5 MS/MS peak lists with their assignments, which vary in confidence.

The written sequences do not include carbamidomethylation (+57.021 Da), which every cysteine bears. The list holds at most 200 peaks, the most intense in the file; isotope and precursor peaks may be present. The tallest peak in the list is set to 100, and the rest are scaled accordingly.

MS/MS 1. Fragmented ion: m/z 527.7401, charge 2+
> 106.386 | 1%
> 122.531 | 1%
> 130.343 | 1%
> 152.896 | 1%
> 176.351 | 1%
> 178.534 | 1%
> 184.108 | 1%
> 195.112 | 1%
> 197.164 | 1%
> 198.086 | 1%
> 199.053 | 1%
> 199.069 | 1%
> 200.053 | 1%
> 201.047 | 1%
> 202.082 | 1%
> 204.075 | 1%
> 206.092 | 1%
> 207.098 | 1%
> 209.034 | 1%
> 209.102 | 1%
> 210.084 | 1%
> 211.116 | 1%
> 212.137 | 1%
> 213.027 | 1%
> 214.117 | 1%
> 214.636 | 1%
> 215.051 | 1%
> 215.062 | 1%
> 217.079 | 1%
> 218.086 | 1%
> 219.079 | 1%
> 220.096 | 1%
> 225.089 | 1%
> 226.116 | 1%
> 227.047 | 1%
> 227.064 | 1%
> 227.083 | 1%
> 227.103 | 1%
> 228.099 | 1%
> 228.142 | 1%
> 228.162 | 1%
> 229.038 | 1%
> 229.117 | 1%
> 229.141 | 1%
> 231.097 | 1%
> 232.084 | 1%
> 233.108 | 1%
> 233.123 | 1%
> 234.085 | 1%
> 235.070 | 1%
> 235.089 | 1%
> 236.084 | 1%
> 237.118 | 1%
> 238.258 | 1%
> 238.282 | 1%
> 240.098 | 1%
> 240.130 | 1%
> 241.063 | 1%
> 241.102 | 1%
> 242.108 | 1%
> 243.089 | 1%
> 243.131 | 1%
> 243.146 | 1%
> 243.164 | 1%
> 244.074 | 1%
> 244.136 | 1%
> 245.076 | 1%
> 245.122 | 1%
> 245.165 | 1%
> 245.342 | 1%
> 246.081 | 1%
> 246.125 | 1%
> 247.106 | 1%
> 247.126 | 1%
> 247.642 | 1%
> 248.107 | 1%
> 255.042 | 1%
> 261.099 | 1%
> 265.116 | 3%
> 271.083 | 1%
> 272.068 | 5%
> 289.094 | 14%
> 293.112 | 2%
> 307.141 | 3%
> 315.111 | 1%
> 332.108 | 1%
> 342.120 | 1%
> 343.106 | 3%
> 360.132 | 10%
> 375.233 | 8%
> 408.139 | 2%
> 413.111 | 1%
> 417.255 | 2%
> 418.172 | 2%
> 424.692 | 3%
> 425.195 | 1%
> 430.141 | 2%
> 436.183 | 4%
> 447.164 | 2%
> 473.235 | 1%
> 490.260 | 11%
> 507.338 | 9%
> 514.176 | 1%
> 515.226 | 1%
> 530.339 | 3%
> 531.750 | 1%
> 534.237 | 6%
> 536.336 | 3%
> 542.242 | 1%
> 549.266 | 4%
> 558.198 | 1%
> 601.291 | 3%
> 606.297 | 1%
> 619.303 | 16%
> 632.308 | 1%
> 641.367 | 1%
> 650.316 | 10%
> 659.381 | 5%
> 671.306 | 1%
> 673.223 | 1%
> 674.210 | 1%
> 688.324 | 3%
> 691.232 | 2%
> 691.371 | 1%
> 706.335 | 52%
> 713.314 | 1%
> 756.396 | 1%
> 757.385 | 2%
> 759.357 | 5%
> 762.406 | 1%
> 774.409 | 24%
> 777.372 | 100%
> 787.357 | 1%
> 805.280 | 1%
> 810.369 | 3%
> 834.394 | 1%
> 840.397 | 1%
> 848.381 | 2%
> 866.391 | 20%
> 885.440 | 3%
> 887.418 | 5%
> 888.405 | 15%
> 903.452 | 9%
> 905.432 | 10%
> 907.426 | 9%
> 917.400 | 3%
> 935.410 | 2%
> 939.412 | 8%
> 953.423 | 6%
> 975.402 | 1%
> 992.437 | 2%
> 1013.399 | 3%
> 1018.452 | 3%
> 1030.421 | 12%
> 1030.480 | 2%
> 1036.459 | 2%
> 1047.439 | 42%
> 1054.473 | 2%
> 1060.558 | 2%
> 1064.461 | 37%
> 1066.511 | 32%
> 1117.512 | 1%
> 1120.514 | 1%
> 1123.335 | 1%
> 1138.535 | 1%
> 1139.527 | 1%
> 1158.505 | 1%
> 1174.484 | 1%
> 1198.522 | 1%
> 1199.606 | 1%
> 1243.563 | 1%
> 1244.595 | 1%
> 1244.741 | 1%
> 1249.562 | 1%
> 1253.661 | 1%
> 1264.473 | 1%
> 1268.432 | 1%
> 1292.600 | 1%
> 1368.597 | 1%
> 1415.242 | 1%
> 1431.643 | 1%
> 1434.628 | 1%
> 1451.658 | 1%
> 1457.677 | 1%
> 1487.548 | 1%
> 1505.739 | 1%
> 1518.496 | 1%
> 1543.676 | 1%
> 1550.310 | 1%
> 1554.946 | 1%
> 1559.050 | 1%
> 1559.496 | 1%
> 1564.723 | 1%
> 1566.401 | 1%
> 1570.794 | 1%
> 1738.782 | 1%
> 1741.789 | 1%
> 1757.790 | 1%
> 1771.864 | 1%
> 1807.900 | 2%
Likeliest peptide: TSSETLECK (90%)
Mass error: +0.8 ppm
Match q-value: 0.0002
Peak identities:
- 307.141: y2
- 436.183: y3
- 549.266: y4
- 650.316: y5
- 866.391: y7
- 953.423: y8
- 619.303: b6
- 418.172: y3-H2O
- 632.308: y5-H2O
- 848.381: y7-H2O
- 424.692: y7-H2O++
- 935.410: y8-H2O
- 601.291: b6-H2O
- 1054.473: precursor
- 425.195: y7-H2O++ M+1

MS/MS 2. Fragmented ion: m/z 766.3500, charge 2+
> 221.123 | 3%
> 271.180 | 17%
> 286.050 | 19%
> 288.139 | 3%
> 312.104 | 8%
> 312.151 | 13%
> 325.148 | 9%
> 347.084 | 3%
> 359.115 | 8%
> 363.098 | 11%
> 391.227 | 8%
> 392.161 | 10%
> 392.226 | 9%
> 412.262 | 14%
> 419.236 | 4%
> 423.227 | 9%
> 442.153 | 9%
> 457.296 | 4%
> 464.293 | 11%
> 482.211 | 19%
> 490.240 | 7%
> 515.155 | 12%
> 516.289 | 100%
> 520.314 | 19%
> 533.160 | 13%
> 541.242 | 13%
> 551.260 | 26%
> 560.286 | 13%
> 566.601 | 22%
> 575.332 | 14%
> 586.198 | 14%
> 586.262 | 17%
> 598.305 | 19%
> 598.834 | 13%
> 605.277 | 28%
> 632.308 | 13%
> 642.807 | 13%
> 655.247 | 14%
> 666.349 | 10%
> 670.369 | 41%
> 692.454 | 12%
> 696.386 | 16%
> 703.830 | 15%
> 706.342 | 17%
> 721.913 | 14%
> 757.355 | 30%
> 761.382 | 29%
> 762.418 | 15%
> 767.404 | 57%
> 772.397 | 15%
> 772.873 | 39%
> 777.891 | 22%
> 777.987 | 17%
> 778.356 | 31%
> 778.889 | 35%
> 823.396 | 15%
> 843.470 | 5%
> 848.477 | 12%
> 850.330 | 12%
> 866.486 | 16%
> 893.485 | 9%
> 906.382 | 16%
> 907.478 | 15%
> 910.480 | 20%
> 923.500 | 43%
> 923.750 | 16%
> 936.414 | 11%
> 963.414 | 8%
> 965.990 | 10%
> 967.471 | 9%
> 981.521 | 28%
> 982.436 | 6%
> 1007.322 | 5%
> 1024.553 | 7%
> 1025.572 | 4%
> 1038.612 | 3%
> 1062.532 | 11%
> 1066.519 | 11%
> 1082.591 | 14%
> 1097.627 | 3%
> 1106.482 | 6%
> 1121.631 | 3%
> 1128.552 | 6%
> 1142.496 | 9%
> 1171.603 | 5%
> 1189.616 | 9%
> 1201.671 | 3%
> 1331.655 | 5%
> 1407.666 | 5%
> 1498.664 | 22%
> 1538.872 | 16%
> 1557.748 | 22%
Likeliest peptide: DSCSTAFVLCPFK (90%)
Mass error: +0.5 ppm
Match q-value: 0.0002
Peak identities:
- 391.227: y3
- 551.260: y4
- 910.480: y7
- 981.521: y8
- 1082.591: y9
- 363.098: b3
- 533.160: b5-H2O
- 850.330: b8-H2O
- 963.414: b9-H2O
- 757.355: precursor-H2O++

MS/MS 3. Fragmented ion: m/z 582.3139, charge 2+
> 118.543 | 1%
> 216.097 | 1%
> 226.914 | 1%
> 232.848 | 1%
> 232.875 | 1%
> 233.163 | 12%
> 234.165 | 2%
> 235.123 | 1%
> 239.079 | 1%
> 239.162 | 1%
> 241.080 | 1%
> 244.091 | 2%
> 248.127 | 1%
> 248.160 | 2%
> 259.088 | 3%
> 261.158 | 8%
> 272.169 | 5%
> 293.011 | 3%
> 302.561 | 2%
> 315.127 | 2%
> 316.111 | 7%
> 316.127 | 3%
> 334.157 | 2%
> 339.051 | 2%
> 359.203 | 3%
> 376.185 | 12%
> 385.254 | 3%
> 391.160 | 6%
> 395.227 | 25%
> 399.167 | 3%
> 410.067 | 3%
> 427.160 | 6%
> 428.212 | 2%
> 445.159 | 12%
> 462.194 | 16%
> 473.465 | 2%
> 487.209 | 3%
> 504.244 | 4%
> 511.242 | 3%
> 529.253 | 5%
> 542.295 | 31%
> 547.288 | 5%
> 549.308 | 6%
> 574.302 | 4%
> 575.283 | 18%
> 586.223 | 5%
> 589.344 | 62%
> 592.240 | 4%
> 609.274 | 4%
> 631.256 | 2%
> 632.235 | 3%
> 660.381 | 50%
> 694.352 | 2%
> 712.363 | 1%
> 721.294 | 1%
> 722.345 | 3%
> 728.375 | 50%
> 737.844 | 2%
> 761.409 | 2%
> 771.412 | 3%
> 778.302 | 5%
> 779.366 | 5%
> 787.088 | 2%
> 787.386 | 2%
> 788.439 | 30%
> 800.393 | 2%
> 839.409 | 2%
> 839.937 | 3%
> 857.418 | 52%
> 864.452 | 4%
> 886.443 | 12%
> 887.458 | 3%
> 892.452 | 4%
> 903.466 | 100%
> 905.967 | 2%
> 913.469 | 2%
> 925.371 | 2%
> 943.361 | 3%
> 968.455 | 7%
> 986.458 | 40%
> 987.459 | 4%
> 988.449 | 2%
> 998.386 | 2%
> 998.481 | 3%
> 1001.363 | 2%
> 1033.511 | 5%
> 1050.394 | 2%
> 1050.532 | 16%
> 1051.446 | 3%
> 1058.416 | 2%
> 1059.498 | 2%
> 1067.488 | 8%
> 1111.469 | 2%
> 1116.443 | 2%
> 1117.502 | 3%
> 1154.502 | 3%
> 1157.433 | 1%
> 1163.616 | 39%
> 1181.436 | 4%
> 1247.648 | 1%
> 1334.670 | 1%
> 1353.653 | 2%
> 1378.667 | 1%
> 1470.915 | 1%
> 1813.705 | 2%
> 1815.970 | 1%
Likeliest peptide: IFTNISGHFK (60%)
Peak identities:
- 575.283: y5
- 903.466: y8
- 1050.532: y9
- 261.158: b2
- 589.344: b5
- 886.443: y8-NH3
- 1033.511: y9-NH3
- 233.163: a2
- 1163.616: precursor
- 234.165: a2 M+1

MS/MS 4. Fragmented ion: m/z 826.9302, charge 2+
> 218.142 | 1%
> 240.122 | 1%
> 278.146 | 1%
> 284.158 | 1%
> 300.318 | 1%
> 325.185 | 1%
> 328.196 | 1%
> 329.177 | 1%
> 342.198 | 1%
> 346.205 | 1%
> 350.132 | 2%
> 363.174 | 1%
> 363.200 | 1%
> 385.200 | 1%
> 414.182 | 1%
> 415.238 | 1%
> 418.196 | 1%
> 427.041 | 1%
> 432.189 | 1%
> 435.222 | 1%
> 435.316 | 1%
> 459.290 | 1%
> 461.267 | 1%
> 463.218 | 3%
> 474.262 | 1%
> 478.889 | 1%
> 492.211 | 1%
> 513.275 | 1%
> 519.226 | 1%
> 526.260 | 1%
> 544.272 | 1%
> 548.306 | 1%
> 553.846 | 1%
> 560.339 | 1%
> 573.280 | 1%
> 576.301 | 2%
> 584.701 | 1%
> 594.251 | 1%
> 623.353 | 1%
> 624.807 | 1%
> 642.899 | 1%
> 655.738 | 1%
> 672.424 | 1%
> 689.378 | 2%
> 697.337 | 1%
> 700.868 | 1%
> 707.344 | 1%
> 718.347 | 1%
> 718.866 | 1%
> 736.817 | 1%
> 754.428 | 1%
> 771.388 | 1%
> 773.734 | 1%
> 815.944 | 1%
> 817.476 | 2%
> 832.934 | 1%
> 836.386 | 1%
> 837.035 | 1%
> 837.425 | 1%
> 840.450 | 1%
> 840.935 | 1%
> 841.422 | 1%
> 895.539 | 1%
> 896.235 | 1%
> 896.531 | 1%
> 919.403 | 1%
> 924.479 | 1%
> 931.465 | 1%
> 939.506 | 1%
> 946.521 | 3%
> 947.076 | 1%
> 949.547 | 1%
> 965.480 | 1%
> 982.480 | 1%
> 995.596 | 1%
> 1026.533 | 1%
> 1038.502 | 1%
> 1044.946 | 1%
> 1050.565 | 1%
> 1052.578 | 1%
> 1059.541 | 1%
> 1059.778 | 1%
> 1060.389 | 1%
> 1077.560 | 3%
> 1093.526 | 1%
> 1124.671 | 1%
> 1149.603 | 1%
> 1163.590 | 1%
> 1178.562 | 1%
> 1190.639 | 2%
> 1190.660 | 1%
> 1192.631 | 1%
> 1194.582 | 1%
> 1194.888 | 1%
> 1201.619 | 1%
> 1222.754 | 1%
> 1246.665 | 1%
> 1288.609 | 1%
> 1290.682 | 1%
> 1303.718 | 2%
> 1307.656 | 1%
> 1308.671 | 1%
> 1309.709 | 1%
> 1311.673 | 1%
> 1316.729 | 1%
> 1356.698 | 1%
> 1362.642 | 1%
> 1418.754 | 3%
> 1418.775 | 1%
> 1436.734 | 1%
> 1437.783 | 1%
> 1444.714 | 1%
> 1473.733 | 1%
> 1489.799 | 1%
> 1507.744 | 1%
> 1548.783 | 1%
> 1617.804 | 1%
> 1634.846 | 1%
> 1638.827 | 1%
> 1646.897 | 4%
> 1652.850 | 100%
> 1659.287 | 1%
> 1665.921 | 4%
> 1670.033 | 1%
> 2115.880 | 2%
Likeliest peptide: YADLLMEKETLQAK (99%)
Mass error: -2.0 ppm
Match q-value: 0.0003
Peak identities:
- 346.205: y3
- 459.290: y4
- 560.339: y5
- 689.378: y6
- 817.476: y7
- 946.521: y8
- 1077.560: y9
- 1190.639: y10
- 1303.718: y11
- 1418.754: y12
- 1489.799: y13
- 350.132: b3
- 463.218: b4
- 576.301: b5
- 707.344: b6
- 836.386: b7
- 1093.526: b9
- 1194.582: b10
- 1307.656: b11
- 718.347: b12++
- 328.196: y3-H2O
- 329.177: y3-NH3
- 1059.541: y9-H2O
- 700.868: y12-H2O++
- 435.222: a4
- 548.306: a5
- 1652.850: precursor

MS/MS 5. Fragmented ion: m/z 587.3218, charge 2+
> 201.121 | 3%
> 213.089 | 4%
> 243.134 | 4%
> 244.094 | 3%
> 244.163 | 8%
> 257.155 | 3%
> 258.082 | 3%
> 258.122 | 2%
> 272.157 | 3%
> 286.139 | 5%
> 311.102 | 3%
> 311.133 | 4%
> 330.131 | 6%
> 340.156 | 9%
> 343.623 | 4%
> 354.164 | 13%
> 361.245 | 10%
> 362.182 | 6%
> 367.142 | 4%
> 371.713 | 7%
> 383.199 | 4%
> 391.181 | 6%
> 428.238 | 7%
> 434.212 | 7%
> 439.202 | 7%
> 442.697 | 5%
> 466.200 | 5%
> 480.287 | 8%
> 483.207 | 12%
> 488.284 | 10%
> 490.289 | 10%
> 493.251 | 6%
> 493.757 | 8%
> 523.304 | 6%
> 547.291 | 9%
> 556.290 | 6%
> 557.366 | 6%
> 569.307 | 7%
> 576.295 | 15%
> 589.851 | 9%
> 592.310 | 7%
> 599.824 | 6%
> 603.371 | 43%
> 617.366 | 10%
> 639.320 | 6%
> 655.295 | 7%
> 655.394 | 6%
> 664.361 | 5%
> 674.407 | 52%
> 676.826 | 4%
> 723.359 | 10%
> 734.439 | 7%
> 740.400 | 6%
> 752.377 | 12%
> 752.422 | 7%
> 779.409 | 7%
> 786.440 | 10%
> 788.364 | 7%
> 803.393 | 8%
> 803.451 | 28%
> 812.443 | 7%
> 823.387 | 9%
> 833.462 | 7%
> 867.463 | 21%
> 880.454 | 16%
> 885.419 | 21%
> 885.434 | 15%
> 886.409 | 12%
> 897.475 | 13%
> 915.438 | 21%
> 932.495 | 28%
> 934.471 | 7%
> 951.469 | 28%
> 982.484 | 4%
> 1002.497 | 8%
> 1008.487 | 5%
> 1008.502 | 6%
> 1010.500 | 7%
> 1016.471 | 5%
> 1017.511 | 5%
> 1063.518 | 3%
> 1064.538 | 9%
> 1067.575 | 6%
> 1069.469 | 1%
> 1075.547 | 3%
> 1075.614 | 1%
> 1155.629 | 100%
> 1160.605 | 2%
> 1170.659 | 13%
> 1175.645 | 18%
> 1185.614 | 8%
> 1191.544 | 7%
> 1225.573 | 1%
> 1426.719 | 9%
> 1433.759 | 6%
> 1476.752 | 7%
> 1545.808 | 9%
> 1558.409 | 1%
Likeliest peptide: QLEEALETLK (99%)
Mass error: +0.2 ppm
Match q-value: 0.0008
Peak identities:
- 361.245: y3
- 490.289: y4
- 603.371: y5
- 674.407: y6
- 803.451: y7
- 932.495: y8
- 354.164: b3-NH3
- 483.207: b4-NH3
- 1010.500: b9-NH3
- 330.131: internal-EEA

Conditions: The analysed material came from Mus musculus. The study examines how the transcription factor PBX1 acts in adult mouse neurogenesis, combining ChIP-seq, ATAC-seq, RNA-seq and spatial transcriptomics. Mass spectrometry was used to validate predicted PBX1 interaction partners, such as the class I bHLH proteins TCF3, TCF4 and TCF12, in adult neural stem and progenitor cells. Proteolysis was carried out with trypsin. Acquisition instrument: timsTOF Pro 2. Fragment m/z values are singly charged equivalents where a charge could be assigned, and as recorded otherwise.